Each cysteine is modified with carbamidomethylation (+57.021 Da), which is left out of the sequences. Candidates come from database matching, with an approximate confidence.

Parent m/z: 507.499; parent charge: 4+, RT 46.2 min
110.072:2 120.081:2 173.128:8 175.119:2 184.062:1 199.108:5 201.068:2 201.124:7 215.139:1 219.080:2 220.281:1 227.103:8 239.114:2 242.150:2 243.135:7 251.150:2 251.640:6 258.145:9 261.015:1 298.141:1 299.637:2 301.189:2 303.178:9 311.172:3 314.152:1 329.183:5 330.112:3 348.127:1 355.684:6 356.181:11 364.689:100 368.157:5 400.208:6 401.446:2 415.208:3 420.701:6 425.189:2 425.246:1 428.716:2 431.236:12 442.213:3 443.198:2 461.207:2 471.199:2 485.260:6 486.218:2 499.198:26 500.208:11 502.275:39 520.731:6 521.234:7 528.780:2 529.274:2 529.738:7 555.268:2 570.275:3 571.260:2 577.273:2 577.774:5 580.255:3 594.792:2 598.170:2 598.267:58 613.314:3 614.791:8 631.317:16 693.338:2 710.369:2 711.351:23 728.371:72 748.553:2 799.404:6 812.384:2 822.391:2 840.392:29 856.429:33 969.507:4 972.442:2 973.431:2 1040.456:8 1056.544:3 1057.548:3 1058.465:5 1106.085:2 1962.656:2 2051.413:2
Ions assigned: y1 at 175.119, y2 at 303.178, y3 at 431.236, y4 at 502.275, y4^2+ at 251.640, y5 at 631.317, y6 at 728.371, y6^2+ at 364.689, y7 at 799.404, y7^2+ at 400.208, y8 at 856.429, y8^2+ at 428.716, y9 at 969.507, y9^2+ at 485.260, y10 at 1056.544, y10^2+ at 528.780, b2 at 239.114, b3 at 368.157, b4 at 499.198, b5 at 598.267, b5^2+ at 299.637, b6 at 711.351, b6^2+ at 356.181, b7 at 840.392, b7^2+ at 420.701, b8^2+ at 486.218, b9 at 1058.465, b9^2+ at 529.738, b11^2+ at 614.791, y6-18^2+ at 355.684, b5-18 at 580.255, b6-18 at 693.338, b9-18 at 1040.456, b9-18^2+ at 520.731, b10-18^2+ at 577.273, a5 at 570.275, int(SI-28) at 173.128, int(PE-28) at 199.108, int(MS-18) at 201.068, int(SI) at 201.124, int(LE-28) at 215.139, int(MS) at 219.080, int(PE) at 227.103, int(IGA) at 242.150, int(LE) at 243.135, int(SIG) at 258.145, int(APE) at 298.141, int(SIGA) at 329.183, int(TEMV) at 461.207, immonium H at 110.072, b9-18^2+ 13C at 521.234, y10 13C at 1057.548
Peptide: HTEMVLEMSIGAPEAQQR
Est. probability: 0.99
Modifications: none
Molecular formula: C84H139N25O29S2
Cleavages seen: 16 of 17
Protein match: Surfactant protein C (SFTPC, P11686)
Residues: 64-81
Organism: Homo sapiens

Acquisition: Sampled organism(s): Homo sapiens. Cleaved with trypsin. Method used for fragmentation: HCD.